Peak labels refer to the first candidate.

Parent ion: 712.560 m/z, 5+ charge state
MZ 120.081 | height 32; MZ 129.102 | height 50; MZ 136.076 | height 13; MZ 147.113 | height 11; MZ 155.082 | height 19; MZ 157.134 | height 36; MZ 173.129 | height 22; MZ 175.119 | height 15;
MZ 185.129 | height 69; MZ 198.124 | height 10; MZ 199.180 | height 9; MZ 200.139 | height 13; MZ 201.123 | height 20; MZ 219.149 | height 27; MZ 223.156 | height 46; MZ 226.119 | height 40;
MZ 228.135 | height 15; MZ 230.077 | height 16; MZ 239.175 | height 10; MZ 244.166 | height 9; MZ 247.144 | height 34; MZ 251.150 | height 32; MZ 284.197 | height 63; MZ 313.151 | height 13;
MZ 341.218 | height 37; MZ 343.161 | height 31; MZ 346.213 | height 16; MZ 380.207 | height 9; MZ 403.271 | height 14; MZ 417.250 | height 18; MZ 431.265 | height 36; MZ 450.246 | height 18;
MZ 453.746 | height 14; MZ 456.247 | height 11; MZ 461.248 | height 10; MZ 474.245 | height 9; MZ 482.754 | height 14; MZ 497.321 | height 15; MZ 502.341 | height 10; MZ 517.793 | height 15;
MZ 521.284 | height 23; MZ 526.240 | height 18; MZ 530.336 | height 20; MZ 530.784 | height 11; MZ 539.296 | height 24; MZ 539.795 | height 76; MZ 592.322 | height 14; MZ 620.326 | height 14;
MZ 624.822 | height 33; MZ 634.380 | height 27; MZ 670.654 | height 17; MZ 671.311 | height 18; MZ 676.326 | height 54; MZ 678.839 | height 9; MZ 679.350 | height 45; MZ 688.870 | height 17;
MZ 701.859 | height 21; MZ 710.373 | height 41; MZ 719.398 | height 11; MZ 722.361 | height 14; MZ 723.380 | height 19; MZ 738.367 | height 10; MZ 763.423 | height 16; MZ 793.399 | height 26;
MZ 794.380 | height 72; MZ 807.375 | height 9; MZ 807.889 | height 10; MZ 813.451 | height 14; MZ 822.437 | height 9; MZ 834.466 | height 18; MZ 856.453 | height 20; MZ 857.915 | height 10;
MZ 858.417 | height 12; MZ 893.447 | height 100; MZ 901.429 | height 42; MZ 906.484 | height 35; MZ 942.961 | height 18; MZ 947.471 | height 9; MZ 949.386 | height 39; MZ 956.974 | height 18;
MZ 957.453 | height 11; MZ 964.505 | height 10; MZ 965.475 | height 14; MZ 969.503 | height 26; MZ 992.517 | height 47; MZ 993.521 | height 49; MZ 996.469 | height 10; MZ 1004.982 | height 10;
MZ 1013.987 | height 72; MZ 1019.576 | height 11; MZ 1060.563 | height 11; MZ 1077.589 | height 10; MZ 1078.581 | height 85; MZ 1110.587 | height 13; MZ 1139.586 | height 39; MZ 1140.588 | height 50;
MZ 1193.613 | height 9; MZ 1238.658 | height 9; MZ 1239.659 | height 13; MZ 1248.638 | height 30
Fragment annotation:
* 147.113 = y(1) +K
* 244.166 = y(2) +P
* 341.218 = y(3) +P
* 497.321 = y(4) +R
* 634.380 = y(5) +H
* 763.423 = y(6) +E
* 834.466 = y(7) +A
* 1078.581 = y(9) +PF
* 539.795 = y(9)++
* 1193.613 = y(10) +D
* 678.839 = y(11)++ +Y
* 857.915 = y(14)++ +TEQ
* 901.429 = y(15)++ +S
* 1013.987 = y(17)++ +PQ
* 676.326 = y(17)+++
* 964.505 = b(9)
* 482.754 = b(9)++
* 1077.589 = b(10) +L
* 539.296 = b(10)++
* 710.373 = b(13)++ +LND
* 129.102 = y(1)-H2O
* 1004.982 = y(17)-H2O++
* 251.150 = b(2)-H2O
* 155.082 = b(3)-NH3++
* 947.471 = b(9)-NH3
* 474.245 = b(9)-NH3++
* 1060.563 = b(10)-NH3
* 530.784 = b(10)-NH3++
* 701.859 = b(13)-NH3++
* 284.197 = internal-VAL
* 313.151 = internal-PQS
* 343.161 = internal-LND
* 456.247 = internal-LLND
* 526.240 = internal-PGYHA
* 738.367 = internal-PFAEHR
* 120.081 = Imm-F
* 136.076 = Imm-Y
* 858.417 = y(14)++ isotope
Call: [+43.0058]-KPGYHAPVALLNDIPQSTEQYDPFAEHRPPK (very strong, 99%)
Intensity explained: 40%
Backbone bonds with an ion: 16 of 30
Protein: Splicing factor 3B subunit 1 (SF3B1, O75533)
Residues: 81-111
Organism: Homo sapiens

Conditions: Material from Homo sapiens was analysed. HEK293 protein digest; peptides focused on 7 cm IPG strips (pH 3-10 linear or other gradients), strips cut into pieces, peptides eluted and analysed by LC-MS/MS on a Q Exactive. The sample: run type: fraction series; strain: HEK293; material: cells; dose: 250 µg peptide; fraction: 04. Digestion: trypsin. The data were collected using HCD fragmentation.